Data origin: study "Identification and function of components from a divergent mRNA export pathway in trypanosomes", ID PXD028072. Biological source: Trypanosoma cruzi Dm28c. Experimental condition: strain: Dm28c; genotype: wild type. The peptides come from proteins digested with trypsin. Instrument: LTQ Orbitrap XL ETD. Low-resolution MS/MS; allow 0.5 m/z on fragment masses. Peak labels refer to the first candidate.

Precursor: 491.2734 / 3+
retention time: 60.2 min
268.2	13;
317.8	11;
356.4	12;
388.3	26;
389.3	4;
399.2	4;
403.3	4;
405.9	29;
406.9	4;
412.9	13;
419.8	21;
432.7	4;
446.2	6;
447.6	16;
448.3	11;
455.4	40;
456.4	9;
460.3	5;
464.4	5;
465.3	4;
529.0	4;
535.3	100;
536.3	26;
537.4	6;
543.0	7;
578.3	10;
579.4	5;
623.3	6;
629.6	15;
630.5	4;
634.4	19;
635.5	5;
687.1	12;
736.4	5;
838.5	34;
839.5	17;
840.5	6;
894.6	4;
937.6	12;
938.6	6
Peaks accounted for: 388.3 y3 | 535.3 y4 | 268.2 y4++ | 634.4 y5 | 317.8 y5++ | 399.2 y6++ | 894.6 y7 | 447.6 y7++ | 629.6 y10++ | 687.1 y11++ | 578.3 b5 | 838.5 b7 | 419.8 b7++ | 937.6 b8 | 543.0 b9++ | 460.3 b8-H2O++ | 389.3 y3 isotope | 536.3 y4 isotope | 579.4 b5 isotope | 635.5 y5 isotope | 839.5 b7 isotope | 938.6 b8 isotope
Peptide call: VDLHIPYVFNVR 99%
Modified residues: none
Elemental formula: C70H106N18O17
Precursor mass error: +0.0 ppm
Bonds covered: 7 of 11
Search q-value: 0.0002
Organism: Trypanosoma cruzi
Neutral mass: 1470.798 Da
Residues whose order the peaks leave open: L3-I5, N10-R12